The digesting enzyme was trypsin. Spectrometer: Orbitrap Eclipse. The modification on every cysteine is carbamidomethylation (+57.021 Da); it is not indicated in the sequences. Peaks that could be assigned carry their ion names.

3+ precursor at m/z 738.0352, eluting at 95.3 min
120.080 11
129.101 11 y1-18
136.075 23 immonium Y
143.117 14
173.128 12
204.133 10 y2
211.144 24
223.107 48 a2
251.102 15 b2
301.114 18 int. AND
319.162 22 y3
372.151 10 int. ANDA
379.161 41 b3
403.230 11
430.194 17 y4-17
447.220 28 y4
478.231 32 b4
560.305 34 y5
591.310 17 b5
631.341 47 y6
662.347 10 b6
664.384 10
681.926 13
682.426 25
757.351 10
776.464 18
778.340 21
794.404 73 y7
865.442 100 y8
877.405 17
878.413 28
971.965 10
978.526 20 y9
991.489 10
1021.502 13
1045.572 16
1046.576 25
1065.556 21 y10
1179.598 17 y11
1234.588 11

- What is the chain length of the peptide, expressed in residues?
  It has 21 residues.

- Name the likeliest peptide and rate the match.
  SYQVLANDAANSLAYALQDGK 99%